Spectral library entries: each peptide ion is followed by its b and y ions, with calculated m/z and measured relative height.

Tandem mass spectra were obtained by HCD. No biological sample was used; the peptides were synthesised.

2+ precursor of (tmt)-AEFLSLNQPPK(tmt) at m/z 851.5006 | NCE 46
m/z 430.250, intensità 100 [b_2] / m/z 577.318, intensità 62 [b_3] / m/z 376.276, intensità 50 [y_1] /
m/z 473.328, intensità 47 [y_2] / m/z 301.207, intensità 40 [b_1] / m/z 690.402, intensità 31 [b_4] /
m/z 777.434, intensità 27 [b_5] / m/z 570.381, intensità 19 [y_3] / m/z 1004.561, intensità 4 [b_7] /
m/z 890.518, intensità 3 [b_6]

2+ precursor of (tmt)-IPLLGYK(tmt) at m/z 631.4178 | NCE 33
m/z 343.254, intensità 100 [b_1] / m/z 919.581, intensità 55 [y_6] / m/z 596.361, intensità 15 [y_3] /
m/z 376.276, intensità 8 [y_1] / m/z 460.294, intensità 8 [y_6(2+)] / m/z 709.445, intensità 8 [y_4] /
m/z 539.339, intensità 4 [y_2] / m/z 553.391, intensità 4 [b_3] / m/z 666.475, intensità 4 [b_4] /
m/z 822.529, intensità 2 [y_5] / m/z 440.307, intensità 1 [b_2] / m/z 723.497, intensità 1 [b_5]

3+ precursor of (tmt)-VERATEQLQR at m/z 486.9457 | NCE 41
m/z 175.119, intensità 100 [y_1] / m/z 458.258, intensità 66 [b_6(2+)] / m/z 522.288, intensità 61 [b_7(2+)] /
m/z 544.320, intensità 53 [y_4] / m/z 774.410, intensità 40 [y_6] / m/z 845.448, intensità 39 [y_7] /
m/z 329.239, intensità 38 [b_1] / m/z 416.262, intensità 33 [y_3] / m/z 673.363, intensità 30 [y_5] /
m/z 303.178, intensità 20 [y_2] / m/z 307.695, intensità 19 [b_3(2+)] / m/z 642.859, intensità 19 [b_9(2+)] /
m/z 393.737, intensità 17 [b_5(2+)] / m/z 501.278, intensità 16 [y_8(2+)] / m/z 1043.568, intensità 14 [b_7] /
m/z 915.510, intensità 12 [b_6] / m/z 578.830, intensità 9 [b_8(2+)]

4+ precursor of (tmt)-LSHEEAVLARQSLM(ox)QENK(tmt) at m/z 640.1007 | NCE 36
m/z 448.737, intensità 100 [b_6(2+)] / m/z 413.219, intensità 97 [b_5(2+)] / m/z 348.698, intensità 61 [b_4(2+)] /
m/z 490.319, intensità 49 [y_2] / m/z 284.176, intensità 39 [b_3(2+)] / m/z 567.345, intensità 37 [b_3] /
m/z 619.361, intensità 33 [y_3] / m/z 781.930, intensità 29 [y_11(2+)] / m/z 832.470, intensità 29 [b_13(2+)] /
m/z 430.286, intensità 27 [b_2] / m/z 376.276, intensità 26 [y_1] / m/z 775.928, intensità 22 [b_12(2+)] /
m/z 831.464, intensità 19 [y_12(2+)] / m/z 747.420, intensità 18 [y_4] / m/z 498.272, intensità 16 [b_7(2+)] /
m/z 866.982, intensità 16 [y_13(2+)] / m/z 725.388, intensità 15 [y_10(2+)] / m/z 905.988, intensità 12 [b_14(2+)] /
m/z 517.621, intensità 10 [b_12(3+)] / m/z 931.504, intensità 10 [y_14(2+)] / m/z 343.254, intensità 9 [b_1] /
m/z 896.468, intensità 9 [b_6] / m/z 696.388, intensità 8 [b_4] / m/z 825.430, intensità 7 [b_5] /
m/z 604.328, intensità 6 [b_14(3+)] / m/z 668.383, intensità 5 [b_10(2+)] / m/z 554.814, intensità 4 [b_8(2+)] /
m/z 732.412, intensità 4 [b_11(2+)] / m/z 995.536, intensità 4 [b_7] / m/z 488.610, intensità 2 [b_11(3+)] /
m/z 555.316, intensità 2 [b_13(3+)] / m/z 689.869, intensità 2 [y_9(2+)] / m/z 970.017, intensità 2 [b_15(2+)] /
m/z 996.025, intensità 2 [y_15(2+)] / m/z 245.663, intensità 1 [y_2(2+)] / m/z 447.731, intensità 1 [y_5(2+)]

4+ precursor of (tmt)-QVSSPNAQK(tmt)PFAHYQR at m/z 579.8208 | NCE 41
m/z 631.361, intensità 100 [b_4] / m/z 358.229, intensità 92 [b_1] / m/z 918.458, intensità 75 [y_7] /
m/z 544.329, intensità 70 [b_3] / m/z 175.119, intensità 69 [y_1] / m/z 457.297, intensità 51 [b_2] /
m/z 638.362, intensità 31 [y_8(2+)] / m/z 674.337, intensità 24 [y_5] / m/z 466.241, intensità 22 [y_3] /
m/z 737.909, intensità 19 [y_10(2+)] / m/z 821.405, intensità 16 [y_6] / m/z 842.457, intensità 16 [b_6] /
m/z 843.457, intensità 16 [y_12(2+)] / m/z 120.081, intensità 15 [immonium F] / m/z 702.391, intensità 14 [y_9(2+)] /
m/z 794.931, intensità 12 [y_11(2+)] / m/z 303.178, intensità 11 [y_2] / m/z 699.909, intensità 11 [b_9(2+)] /
m/z 302.154, intensità 7 [y_4(2+)] / m/z 728.414, intensità 7 [b_5] / m/z 459.733, intensità 4 [y_7(2+)]